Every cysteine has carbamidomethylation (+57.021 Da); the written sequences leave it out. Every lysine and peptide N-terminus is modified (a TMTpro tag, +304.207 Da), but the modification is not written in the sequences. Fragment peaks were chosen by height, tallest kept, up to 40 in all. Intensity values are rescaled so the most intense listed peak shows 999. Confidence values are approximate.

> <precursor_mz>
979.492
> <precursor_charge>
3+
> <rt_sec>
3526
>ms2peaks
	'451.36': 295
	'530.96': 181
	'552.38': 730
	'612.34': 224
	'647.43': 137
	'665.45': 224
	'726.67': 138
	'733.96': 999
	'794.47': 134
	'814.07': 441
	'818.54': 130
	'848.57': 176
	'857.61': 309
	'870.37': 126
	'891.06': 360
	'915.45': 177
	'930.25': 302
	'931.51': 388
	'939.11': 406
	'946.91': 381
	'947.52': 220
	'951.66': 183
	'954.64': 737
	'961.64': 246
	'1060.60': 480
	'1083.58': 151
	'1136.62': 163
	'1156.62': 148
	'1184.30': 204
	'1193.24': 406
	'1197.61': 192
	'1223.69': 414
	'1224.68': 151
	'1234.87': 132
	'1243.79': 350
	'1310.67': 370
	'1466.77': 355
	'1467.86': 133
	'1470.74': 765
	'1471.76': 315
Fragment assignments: 451.36 y1 | 552.38 y2 | 665.45 y3 | 794.47 y4 | 954.64 y5 | 1083.58 y6 | 1197.61 y7 | 1466.77 y10 | 733.96 y10 2+ | 814.07 y11 2+ | 857.61 y12 2+ | 939.11 y13 2+ | 647.43 b3 | 818.54 b5 | 931.51 b6 | 1060.60 b7 | 530.96 b7 2+ | 1223.69 b8 | 612.34 b8 2+ | 1310.67 b9 | 1470.74 b10 | 870.37 b13 2+ | 1193.24 b18 2+ | 1243.79 b19 2+ | 848.57 y12-H2O 2+ | 1184.30 b18-H2O 2+ | 1234.87 b19-H2O 2+ | 1136.62 b17 2+ or y17-H2O 2+ | 1224.68 b8 isotope | 1467.86 y10 isotope | 1471.76 b10 isotope
Interpretation: TIQGNIEYSCPATNECEITK
Confidence: very high
PTMs: only the fixed ones | Calculated mass: 2935.4553 Da | Backbone bonds with an ion: 14 of 19 | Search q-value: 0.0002 | Observed mass: 2935.454 Da

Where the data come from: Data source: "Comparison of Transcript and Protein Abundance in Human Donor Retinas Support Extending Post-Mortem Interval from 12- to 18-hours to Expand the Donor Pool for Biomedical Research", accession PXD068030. Origin (species): Homo sapiens. Sample details: material: retina (macular punch inferior to fovea); mixed in multiplex: post-mortem interval 12 h and 18 h, 7 donors; fraction: high pH fraction 21% acetonitrile. The digesting enzyme was trypsin. Measured on Orbitrap Eclipse (CID). The fragment scans are low resolution (about ±0.5 m/z).